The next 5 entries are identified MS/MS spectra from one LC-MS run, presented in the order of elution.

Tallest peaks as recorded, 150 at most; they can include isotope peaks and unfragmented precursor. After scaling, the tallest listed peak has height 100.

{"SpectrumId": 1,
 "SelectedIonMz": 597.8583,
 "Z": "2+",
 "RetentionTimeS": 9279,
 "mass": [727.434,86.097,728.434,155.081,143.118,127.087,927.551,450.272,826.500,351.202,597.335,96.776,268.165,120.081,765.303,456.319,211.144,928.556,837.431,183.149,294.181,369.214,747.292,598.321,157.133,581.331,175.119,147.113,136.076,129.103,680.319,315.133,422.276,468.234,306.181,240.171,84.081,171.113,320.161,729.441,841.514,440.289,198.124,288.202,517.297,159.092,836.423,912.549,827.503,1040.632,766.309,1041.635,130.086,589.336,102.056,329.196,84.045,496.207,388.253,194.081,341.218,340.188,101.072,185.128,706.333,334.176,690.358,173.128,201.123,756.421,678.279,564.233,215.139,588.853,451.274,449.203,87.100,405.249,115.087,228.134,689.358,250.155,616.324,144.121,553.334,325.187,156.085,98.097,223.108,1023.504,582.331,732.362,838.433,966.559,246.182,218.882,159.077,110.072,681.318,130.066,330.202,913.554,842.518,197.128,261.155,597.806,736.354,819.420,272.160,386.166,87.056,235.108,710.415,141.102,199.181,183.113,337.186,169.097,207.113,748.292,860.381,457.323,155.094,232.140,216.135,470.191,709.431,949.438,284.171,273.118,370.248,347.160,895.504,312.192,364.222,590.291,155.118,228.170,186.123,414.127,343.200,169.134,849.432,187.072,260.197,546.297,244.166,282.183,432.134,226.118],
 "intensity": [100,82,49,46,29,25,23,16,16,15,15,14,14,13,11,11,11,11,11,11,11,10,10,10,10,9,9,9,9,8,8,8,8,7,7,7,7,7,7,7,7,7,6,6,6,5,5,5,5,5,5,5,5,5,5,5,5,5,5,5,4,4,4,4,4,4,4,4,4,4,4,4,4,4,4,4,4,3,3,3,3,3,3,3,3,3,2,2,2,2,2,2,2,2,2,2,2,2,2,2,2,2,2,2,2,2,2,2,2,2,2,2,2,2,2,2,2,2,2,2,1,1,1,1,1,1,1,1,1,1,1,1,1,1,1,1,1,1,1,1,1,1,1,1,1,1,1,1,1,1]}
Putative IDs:
- GPLTVPLEQLK, probability 99%
Elemental formula: C55H95N13O16; Share of listed intensity explained: 58%; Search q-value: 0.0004
Fragment assignments:
- imm(E-H2O), 84.045
- imm(K-NH3), 84.081
- imm(L/I), 86.097
- imm(L/I) M+1, 87.100
- imm(Q), 101.072
- imm(E), 102.056
- a2, 127.087
- y1-H2O, 129.103
- y1-NH3, 130.086
- y1, 147.113
- b2, 155.081
- b2 M+1, 156.085
- internal VP-CO, 169.134
- internal TV-CO, 173.128
- internal TV-H2O, 183.113
- internal PL-CO, 183.149
- internal VP, 197.128
- internal TV, 201.123
- internal PL, 211.144
- internal LT, 215.139
- a3, 240.171
- b3-H2O, 250.155
- y2, 260.197
- b3, 268.165
- internal PLT-H2O, 294.181
- internal PLT, 312.192
- internal PLE, 340.188
- a4, 341.218
- b4-H2O, 351.202
- y6++, 364.222
- b4, 369.214
- y3, 388.253
- b5-H2O, 450.272
- b5-H2O M+1, 451.274
- y4, 517.297
- internal PLEQL, 581.331
- internal PLEQL M+1, 582.331
- prec-H2O++, 588.853
- y6, 727.434
- y6 M+1, 728.434
- y6 M+2, 729.441
- y7, 826.500
- y7 M+1, 827.503
- y8, 927.551
- y8 M+1, 928.556
- y9, 1040.632
- y9 M+1, 1041.635

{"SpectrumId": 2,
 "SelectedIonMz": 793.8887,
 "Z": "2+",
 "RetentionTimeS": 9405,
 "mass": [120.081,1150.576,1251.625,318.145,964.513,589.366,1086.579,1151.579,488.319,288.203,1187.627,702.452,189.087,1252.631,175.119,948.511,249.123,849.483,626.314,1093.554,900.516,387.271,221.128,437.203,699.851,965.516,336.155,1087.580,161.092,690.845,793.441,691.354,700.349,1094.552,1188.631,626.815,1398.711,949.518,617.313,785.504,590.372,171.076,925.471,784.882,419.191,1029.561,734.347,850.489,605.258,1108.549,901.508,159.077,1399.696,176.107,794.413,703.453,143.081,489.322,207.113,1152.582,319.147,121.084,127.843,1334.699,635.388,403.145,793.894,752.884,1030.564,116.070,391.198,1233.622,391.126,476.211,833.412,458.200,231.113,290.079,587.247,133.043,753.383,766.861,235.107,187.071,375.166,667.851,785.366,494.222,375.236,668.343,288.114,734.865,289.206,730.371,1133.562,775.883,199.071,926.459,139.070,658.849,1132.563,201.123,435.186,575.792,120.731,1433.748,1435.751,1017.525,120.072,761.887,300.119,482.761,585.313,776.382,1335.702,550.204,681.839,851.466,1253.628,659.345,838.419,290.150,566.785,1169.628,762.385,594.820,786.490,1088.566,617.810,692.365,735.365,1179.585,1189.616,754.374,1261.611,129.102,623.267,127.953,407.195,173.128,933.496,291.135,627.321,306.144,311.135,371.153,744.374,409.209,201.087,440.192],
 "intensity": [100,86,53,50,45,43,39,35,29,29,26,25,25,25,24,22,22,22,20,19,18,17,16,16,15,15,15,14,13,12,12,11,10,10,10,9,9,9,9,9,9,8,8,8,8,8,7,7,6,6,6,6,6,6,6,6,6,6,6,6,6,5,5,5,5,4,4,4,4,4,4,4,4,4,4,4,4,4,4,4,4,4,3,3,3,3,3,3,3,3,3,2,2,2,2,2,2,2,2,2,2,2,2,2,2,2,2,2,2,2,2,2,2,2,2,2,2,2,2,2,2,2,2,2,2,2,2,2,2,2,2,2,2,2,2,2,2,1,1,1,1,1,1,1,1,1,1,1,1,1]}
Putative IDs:
- TSFTGEDM(ox)LTTVLR, probability 99%
Elemental formula: C67H111N17O25S; Share of listed intensity explained: 81%; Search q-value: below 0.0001
Fragment assignments:
- imm(F), 120.081
- imm(F) M+1, 121.084
- internal TG, 159.077
- a2, 161.092
- b2-H2O, 171.076
- internal TV-CO, 173.128
- y1, 175.119
- internal GE, 187.071
- b2, 189.087
- internal TV, 201.123
- internal SF-CO, 207.113
- internal FT-CO, 221.128
- internal FT-H2O, 231.113
- internal SF, 235.107
- internal FT, 249.123
- y2, 288.203
- y2 M+1, 289.206
- internal FTG, 306.144
- b3-H2O, 318.145
- b3-H2O M+1, 319.147
- b3, 336.155
- y3, 387.271
- internal TGED, 403.145
- a4, 409.209
- b4-H2O, 419.191
- internal FTGE, 435.186
- b4, 437.203
- b5-H2O, 476.211
- y8++, 482.761
- y4, 488.319
- y4 M+1, 489.322
- b5, 494.222
- y10-H2O++, 566.785
- y10++, 575.792
- y5, 589.366
- y5 M+1, 590.372
- b6-H2O, 605.258
- y11-H2O++, 617.313
- y11-H2O++ M+1, 617.810
- b6, 623.267
- y11++, 626.314
- y11++ M+1, 626.815
- y11++ M+2, 627.321
- y12-CH4SO++, 667.851
- y12-H2O++, 690.845
- y12++, 699.851
- y12++ M+1, 700.349
- y6, 702.452
- y6 M+1, 703.453
- prec-CH4SO++, 761.887
- prec-CH4SO++ M+1, 762.385
- prec-H2O++, 784.882
- prec++, 793.894
- y7, 849.483
- y7 M+1, 850.489
- y8-CH4SO, 900.516
- y8, 964.513
- y8 M+1, 965.516
- y9-CH4SO, 1029.561
- y9-CH4SO M+1, 1030.564
- y10-CH4SO, 1086.579
- y10-CH4SO M+1, 1087.580
- y9, 1093.554
- y9 M+1, 1094.552
- y10-H2O, 1132.563
- y10-H2O M+1, 1133.562
- y10, 1150.576
- y10 M+1, 1151.579
- y10 M+2, 1152.582
- y11-CH4SO, 1187.627
- y11-CH4SO M+1, 1188.631
- y11-H2O, 1233.622
- y11, 1251.625
- y11 M+1, 1252.631
- y11 M+2, 1253.628
- y12-CH4SO, 1334.699
- y12-CH4SO M+1, 1335.702

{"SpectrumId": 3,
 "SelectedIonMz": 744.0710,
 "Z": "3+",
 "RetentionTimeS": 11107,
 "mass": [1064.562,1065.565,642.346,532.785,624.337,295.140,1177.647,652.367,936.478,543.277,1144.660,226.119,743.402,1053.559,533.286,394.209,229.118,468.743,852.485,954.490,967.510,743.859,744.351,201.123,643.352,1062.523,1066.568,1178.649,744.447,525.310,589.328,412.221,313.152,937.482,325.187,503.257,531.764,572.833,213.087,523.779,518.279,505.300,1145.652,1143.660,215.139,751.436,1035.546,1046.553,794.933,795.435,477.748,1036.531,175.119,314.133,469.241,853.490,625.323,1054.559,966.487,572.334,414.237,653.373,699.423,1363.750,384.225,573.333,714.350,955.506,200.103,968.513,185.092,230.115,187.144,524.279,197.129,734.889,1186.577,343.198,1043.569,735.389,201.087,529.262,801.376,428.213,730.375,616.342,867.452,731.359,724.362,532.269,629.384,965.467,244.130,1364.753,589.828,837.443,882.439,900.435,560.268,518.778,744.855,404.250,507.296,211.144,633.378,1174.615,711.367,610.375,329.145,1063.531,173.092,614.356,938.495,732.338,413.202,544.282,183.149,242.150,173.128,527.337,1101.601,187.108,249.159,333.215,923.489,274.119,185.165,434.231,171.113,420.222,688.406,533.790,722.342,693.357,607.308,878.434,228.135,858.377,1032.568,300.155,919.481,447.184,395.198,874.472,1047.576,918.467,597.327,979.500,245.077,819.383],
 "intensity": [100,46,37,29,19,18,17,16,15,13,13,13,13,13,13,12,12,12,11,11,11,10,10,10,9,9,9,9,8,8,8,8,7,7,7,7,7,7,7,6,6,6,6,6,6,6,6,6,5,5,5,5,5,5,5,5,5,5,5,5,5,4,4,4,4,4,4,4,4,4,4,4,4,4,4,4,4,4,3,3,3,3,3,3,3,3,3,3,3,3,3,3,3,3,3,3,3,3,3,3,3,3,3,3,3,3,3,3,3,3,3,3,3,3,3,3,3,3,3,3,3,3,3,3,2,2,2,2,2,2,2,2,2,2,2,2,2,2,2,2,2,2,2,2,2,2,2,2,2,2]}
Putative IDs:
- LTQAEVPQSVLPDTVFTASVK, probability 99%
Elemental formula: C100H164N24O33; Share of listed intensity explained: 66%; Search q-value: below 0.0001
Fragment assignments:
- internal TA, 173.092
- internal TV-CO, 173.128
- internal LP-CO, 183.149
- internal PD-CO, 185.092
- internal SV, 187.108
- a2, 187.144
- b2-H2O, 197.129
- internal QA, 200.103
- internal AE, 201.087
- internal TV, 201.123
- internal LP, 211.144
- internal PD, 213.087
- b2, 215.139
- internal PQ, 226.119
- internal EV, 229.118
- internal TQ, 230.115
- internal PQS-H2O, 295.140
- internal AEV, 300.155
- internal PQS, 313.152
- internal PDT, 314.133
- b3-H2O, 325.187
- internal QAE, 329.145
- y3, 333.215
- b3, 343.198
- y4, 404.250
- internal VPQS, 412.221
- internal PDTV, 413.202
- b4, 414.237
- internal QAEV, 428.213
- y5, 505.300
- y10-H2O++, 523.779
- y10-H2O++ M+1, 524.279
- y10++, 532.785
- y10++ M+1, 533.286
- y10++ M+2, 533.790
- b5, 543.277
- b5 M+1, 544.282
- internal PDTVF, 560.268
- y11++, 589.328
- y11++ M+1, 589.828
- b6-H2O, 624.337
- b6-NH3, 625.323
- b6, 642.346
- b6 M+1, 643.352
- y6, 652.367
- y6 M+1, 653.373
- y7, 751.436
- y15++, 794.933
- y15++ M+1, 795.435
- y8, 852.485
- y8 M+1, 853.490
- b8, 867.452
- b9-H2O, 936.478
- b9-H2O M+1, 937.482
- b9, 954.490
- y9, 967.510
- y9 M+1, 968.513
- b10-H2O, 1035.546
- b10-NH3, 1036.531
- y10-H2O, 1046.553
- b10, 1053.559
- b10 M+1, 1054.559
- y10, 1064.562
- y10 M+1, 1065.565
- y10 M+2, 1066.568
- y11, 1177.647
- y11 M+1, 1178.649
- y13, 1363.750
- y13 M+1, 1364.753
Probable second peptide in the scan: DWGYELATTEFR (2+), giving y1 175.119, y6 724.362, y7 837.443, y8 966.487, y10 1186.577

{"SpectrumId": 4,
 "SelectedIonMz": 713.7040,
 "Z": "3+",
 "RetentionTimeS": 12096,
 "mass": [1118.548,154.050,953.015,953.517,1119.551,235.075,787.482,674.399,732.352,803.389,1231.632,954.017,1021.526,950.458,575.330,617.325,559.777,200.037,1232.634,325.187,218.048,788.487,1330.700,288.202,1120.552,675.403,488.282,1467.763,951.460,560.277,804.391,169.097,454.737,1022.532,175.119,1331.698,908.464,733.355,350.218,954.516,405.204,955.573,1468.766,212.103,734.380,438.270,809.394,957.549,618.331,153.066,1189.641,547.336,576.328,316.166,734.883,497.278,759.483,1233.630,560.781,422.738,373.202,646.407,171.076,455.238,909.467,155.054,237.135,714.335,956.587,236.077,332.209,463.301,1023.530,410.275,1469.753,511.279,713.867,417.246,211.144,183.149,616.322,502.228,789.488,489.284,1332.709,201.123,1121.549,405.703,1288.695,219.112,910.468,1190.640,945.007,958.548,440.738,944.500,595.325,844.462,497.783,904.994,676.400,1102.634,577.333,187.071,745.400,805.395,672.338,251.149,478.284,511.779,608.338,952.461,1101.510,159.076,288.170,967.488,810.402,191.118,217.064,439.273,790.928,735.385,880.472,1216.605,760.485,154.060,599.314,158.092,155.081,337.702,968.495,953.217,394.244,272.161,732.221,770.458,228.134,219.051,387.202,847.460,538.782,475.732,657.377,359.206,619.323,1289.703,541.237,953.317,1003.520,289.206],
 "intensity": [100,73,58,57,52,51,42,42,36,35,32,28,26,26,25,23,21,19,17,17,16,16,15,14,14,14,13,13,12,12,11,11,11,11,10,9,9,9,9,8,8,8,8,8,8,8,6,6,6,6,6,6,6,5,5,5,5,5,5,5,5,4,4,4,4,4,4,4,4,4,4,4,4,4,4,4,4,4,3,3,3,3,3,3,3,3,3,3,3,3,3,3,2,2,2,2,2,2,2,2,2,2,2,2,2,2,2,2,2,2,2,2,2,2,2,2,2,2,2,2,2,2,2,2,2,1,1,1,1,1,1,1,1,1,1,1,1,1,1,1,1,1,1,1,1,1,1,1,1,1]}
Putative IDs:
- SM(ox)PNLLHVLPAFADEAELR, probability 99%
Elemental formula: C95H151N25O29S; Share of listed intensity explained: 76%; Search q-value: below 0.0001
Fragment assignments:
- y1-NH3, 158.092
- internal AD-CO, 159.076
- internal PA, 169.097
- b2-CH4SO, 171.076
- y1, 175.119
- internal LP-CO, 183.149
- internal AD, 187.071
- internal AF-CO, 191.118
- internal LP, 211.144
- internal PN, 212.103
- b2-H2O, 217.064
- internal AF, 219.112
- internal NL, 228.134
- b2, 235.075
- b2 M+1, 236.077
- internal HV, 237.135
- internal LH, 251.149
- y2, 288.202
- y2 M+1, 289.206
- internal PAF, 316.166
- internal PNL, 325.187
- internal LHV, 350.218
- internal PAFA, 387.202
- b7++, 405.204
- b7++ M+1, 405.703
- y3, 417.246
- internal PNLL, 438.270
- internal PNLL M+1, 439.273
- b8++, 454.737
- b8++ M+1, 455.238
- internal LLHV, 463.301
- y8++, 475.732
- y4, 488.282
- y4 M+1, 489.284
- internal PAFAD, 502.228
- b9++, 511.279
- b9++ M+1, 511.779
- y10++, 559.777
- y10++ M+1, 560.277
- y10++ M+2, 560.781
- internal PNLLH, 575.330
- internal PNLLH M+1, 576.328
- internal PNLLH M+2, 577.333
- b11++, 595.325
- y5-H2O, 599.314
- b6-CH4SO, 608.338
- y11++, 616.322
- y5, 617.325
- y5 M+1, 618.331
- b6, 672.338
- internal PNLLHV, 674.399
- internal PNLLHV M+1, 675.403
- internal PNLLHV M+2, 676.400
- y6, 732.352
- y6 M+1, 733.355
- y13++, 734.380
- y13++ M+1, 734.883
- y13++ M+2, 735.385
- b7-CH4SO, 745.400
- y14++, 790.928
- y7, 803.389
- y7 M+1, 804.391
- y7 M+2, 805.395
- b7, 809.394
- b7 M+1, 810.402
- b8-CH4SO, 844.462
- y15++, 847.460
- a8, 880.472
- b8, 908.464
- b8 M+1, 909.467
- b8 M+2, 910.468
- y17-NH3++, 944.500
- y17-NH3++ M+1, 945.007
- y8, 950.458
- y8 M+1, 951.460
- y8 M+2, 952.461
- y17++, 953.015
- y17++ M+1, 953.517
- y17++ M+2, 954.017
- y17++ M+3, 954.516
- b9-CH4SO, 957.549
- b9-CH4SO M+1, 958.548
- y10, 1118.548
- y10 M+1, 1119.551
- y10 M+2, 1120.552
- y10 M+3, 1121.549
- b11, 1189.641
- b11 M+1, 1190.640
- y11, 1231.632
- y11 M+1, 1232.634
- y11 M+2, 1233.630
- y12, 1330.700
- y12 M+1, 1331.698
- y12 M+2, 1332.709
- y13, 1467.763
- y13 M+1, 1468.766

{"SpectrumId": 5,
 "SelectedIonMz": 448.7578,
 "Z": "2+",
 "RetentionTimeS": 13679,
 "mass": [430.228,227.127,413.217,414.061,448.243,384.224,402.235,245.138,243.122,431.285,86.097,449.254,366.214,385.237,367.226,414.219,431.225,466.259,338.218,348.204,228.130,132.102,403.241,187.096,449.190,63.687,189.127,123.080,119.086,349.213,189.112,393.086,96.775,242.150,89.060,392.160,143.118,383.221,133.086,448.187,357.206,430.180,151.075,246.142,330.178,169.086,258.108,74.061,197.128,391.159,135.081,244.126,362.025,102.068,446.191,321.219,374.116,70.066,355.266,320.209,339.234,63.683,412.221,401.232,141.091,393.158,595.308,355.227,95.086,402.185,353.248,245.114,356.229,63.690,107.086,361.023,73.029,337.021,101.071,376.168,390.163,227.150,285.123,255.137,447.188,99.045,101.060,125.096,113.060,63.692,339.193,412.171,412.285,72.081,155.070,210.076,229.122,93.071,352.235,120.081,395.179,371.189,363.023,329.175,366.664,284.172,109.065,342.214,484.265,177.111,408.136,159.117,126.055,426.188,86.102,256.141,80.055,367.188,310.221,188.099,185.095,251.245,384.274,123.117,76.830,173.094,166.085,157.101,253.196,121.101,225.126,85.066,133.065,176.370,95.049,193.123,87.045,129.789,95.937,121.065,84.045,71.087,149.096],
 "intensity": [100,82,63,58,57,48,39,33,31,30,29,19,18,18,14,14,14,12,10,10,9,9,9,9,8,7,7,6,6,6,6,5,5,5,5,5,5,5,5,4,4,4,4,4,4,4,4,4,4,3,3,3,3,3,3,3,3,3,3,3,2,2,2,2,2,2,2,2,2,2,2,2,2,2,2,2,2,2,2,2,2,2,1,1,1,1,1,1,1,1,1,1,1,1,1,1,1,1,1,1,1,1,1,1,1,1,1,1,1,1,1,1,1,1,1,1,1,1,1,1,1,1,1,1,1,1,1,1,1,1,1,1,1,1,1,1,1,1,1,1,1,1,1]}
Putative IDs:
- (pyro)-QLLQELGL, probability 90%
Elemental formula: C41H69N9O13; Share of listed intensity explained: 6%; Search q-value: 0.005
Fragment assignments:
- a1, 84.045
- imm(L/I), 86.097
- imm(Q), 101.071
- y1, 132.102
- y2, 189.127
- a2, 197.128
- b2, 225.126
- b4, 466.259
- b5, 595.308

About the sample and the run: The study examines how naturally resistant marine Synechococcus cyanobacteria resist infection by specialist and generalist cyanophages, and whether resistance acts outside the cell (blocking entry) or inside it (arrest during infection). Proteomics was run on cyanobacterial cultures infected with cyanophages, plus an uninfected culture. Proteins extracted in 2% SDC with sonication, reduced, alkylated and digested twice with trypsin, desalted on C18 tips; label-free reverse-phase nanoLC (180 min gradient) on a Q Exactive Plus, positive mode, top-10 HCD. The sample: organism: Synechococcus; treatment: cyanophage infection. Protease: trypsin. MS/MS fragmentation: HCD.